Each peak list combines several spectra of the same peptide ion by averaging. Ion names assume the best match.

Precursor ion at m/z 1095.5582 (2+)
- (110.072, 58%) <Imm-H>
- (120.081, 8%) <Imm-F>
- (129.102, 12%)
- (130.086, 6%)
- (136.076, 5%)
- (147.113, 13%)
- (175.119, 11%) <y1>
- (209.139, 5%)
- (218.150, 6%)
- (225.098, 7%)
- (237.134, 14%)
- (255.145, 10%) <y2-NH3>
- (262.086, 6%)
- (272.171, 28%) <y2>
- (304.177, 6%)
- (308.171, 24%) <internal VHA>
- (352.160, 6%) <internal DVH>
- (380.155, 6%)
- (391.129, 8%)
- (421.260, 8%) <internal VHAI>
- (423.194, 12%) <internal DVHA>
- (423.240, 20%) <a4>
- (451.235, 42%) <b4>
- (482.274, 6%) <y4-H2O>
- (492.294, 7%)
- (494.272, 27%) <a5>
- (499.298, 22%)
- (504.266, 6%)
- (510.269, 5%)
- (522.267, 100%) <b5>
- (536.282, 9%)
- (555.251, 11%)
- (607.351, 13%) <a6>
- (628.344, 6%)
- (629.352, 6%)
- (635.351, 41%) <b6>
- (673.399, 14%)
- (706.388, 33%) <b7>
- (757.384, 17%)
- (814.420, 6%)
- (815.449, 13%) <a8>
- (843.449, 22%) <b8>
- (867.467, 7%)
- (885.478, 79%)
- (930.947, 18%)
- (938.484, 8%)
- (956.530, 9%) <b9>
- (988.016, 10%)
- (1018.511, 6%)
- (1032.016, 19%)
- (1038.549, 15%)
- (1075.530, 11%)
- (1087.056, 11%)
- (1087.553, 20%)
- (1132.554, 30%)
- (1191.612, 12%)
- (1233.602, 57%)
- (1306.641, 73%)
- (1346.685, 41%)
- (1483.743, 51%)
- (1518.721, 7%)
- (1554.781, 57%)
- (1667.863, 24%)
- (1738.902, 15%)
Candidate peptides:
1. VDVHAIAHLTGGGFWEN(deam)IPR | very likely
Elemental formula: C100H148N28O28; Intensity explained: 39%; Backbone bonds with an ion: 8 of 19; Species: Escherichia coli

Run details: The sample was prepared from Escherichia coli. Note that fragmentation was by HCD.